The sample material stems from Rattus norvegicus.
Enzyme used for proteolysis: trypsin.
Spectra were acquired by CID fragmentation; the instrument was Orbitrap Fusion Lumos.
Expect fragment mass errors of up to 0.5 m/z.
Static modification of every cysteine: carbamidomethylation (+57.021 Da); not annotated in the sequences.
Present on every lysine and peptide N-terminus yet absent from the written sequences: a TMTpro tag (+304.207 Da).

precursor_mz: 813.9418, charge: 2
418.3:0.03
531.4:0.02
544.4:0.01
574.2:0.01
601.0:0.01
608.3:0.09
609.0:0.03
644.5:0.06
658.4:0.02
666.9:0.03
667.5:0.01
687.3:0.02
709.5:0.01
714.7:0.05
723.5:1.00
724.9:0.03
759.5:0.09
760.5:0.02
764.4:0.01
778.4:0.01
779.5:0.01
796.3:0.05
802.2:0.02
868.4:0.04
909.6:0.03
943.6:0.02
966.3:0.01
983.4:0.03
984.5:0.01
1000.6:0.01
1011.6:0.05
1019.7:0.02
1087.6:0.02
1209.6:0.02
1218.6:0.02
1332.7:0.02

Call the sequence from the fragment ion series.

For precursor m/z 813.9418 and charge 2+: neutral mass 1625.869 Da.

y ladder (C-terminus first), start = water + proton (19.018):
y 868.4: +849.4 = a gap of unknown composition
y 983.4: +115.0 = D
y 1209.6: +226.2 = a gap (could be E + P, or L/I + L/I, in either order)
Delta mass, final y ion to intact peptide (MH+): 417.3 = L/I with the terminal +304.21

b ions in order from the N-terminus, measured from a proton (1.007):
b1 418.3: +417.3 = L/I with the terminal +304.21
b2 531.4: +113.1 = L/I
b3 644.5: +113.1 = L/I
b4 759.5: +115.0 = D
b6 943.6: +184.1 = a gap (could be A + L/I, or P + S, in either order)
b7 1000.6: +57.0 = G
b8 1087.6: +87.0 = S
b9 1218.6: +131.0 = M
b10 1332.7: +114.1 = N
Difference between MH+ less water and the last b ion: 276.2 = a gap (could be E + F, or E + M(+15.99), or L/I + Y, in either order)

What the steps support is LLLD{184.1}GSMN{276.2}; they leave the rest open. L is written for L/I.

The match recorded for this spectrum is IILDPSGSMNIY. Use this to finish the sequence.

184.1 = PS (calculated 184.085)
276.2 = IY (calculated 276.147)
Its calculated mass is 1625.866 Da, and the precursor gives 1625.869.

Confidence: 99%
Ion assignments: [(868.4, "y8"), (983.4, "y9"), (1209.6, "y11"), (418.3, "b1"), (531.4, "b2"), (644.5, "b3"), (759.5, "b4"), (943.6, "b6"), (1000.6, "b7"), (1087.6, "b8"), (1218.6, "b9"), (1332.7, "b10"), (760.5, "b4 isotope"), (984.5, "y9 isotope")]